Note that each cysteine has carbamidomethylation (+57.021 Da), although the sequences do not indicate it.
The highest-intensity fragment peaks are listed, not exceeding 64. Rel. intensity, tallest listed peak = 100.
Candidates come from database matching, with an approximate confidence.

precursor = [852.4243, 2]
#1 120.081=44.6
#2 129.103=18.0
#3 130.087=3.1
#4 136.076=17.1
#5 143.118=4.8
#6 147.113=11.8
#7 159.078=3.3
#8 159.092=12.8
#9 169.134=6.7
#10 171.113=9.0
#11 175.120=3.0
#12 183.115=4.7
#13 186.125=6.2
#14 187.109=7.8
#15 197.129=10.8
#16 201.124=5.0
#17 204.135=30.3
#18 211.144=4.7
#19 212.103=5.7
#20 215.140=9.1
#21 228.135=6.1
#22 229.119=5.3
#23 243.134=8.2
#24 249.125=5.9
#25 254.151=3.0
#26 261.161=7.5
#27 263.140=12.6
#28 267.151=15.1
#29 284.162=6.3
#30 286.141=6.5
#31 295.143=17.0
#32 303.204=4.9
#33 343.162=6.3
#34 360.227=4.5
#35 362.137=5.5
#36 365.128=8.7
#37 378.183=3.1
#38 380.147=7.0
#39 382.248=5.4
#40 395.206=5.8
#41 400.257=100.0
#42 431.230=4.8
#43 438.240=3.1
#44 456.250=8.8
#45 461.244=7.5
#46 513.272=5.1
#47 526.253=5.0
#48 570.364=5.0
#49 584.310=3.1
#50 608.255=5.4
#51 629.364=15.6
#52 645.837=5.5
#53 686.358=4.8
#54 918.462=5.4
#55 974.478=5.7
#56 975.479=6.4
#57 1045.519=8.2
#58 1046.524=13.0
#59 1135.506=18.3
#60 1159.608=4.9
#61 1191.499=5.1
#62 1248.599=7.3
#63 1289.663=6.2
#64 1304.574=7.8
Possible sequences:
- LGLGDLGCCGMGIPVGK (confidence 99%)
Modifications: only the fixed ones | Chemical formula: C71H122N20O22S3 | Calculated mass: 1702.8205 Da | Intensity explained: 45% | Measured neutral mass: 1702.834 Da | Specificity: one end was not made by the enzyme | Order taken from the database: L1-G2, L3-D5, G7-C8, C9-M11
Peak annotations:
y1-H2O 129.103
y1-NH3 130.087
a2 143.118
y1 147.113
b2 171.113
y2-H2O 186.125
y2-NH3 187.109
y2 204.135
internal GLG 228.135
internal PVG 254.151
internal LGD 286.141
y3 303.204
internal GLGD 343.162
y4-H2O 382.248
y4 400.257
b5-H2O 438.240
b5 456.250
y6 570.364
y9 918.462
y11 1135.506
b12 1191.499
y12 1248.599
b13 1304.574

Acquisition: Sample species: Nematostella vectensis. Experimental condition: material: whole polyps (3 females pooled); strain: North Carolina population; treatment: control (20 °C, normal conditions). The proteins were cleaved with trypsin. Fragmentation: HCD; instrument: Q Exactive.